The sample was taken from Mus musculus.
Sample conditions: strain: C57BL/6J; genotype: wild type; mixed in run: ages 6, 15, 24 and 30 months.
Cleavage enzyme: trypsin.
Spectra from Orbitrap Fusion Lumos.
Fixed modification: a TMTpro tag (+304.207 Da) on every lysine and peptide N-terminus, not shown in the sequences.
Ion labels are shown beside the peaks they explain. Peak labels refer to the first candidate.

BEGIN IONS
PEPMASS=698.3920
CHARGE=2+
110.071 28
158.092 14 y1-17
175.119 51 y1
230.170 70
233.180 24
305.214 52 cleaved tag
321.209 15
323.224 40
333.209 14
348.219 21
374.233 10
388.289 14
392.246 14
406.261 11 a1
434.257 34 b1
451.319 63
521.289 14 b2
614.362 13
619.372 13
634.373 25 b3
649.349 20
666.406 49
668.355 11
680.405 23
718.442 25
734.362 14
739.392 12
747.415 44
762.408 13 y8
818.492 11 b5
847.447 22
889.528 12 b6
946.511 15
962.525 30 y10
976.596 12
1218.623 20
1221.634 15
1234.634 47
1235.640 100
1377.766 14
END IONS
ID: ESLLAASASSR [99%]
PTMs: only the fixed ones
Monoisotopic mass: 1394.7690 Da
Cleavages seen: 6 of 10
Residues whose order the peaks leave open: L4-A5, S7-S10